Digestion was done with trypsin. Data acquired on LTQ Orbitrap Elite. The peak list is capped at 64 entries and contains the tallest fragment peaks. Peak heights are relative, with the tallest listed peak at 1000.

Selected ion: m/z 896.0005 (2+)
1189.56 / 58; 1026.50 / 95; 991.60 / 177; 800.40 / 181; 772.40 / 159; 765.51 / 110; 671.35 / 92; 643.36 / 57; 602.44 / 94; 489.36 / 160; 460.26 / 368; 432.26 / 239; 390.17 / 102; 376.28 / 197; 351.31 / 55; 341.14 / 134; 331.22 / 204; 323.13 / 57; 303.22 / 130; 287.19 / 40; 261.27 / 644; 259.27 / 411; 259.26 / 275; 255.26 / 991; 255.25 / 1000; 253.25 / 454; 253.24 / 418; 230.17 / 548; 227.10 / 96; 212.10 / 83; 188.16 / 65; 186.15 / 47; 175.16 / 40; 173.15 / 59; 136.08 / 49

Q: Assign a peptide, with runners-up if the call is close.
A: [+229.1629]-TEPNEPEYLLK[+229.1629]
Match confidence: high, 99%

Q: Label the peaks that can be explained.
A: 230.17: whole tag | 460.26: b2 | 432.26: a2 | 331.22: b1 | 376.28: y1 | 800.40: b5 | 991.60: y6 | 489.36: y2 | 772.40: a5 | 341.14: internal EPN | 303.22: a1 | 765.51: y4 | 390.17: internal PEY | 1026.50: b7 | 602.44: y3 | 671.35: b4 | 1189.56: b8 | 323.13: internal EPN-H2O | 643.36: a4 | 136.08: Imm-Y

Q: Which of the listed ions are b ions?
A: b1, b2, b4, b5, b7 and b8.

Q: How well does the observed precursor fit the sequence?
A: Using the theoretical m/z of 896.0007, one obtains an error of -0.2 ppm.

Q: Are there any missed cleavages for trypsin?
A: No missed cleavages.

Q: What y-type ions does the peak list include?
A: y1, y2, y3, y4 and y6.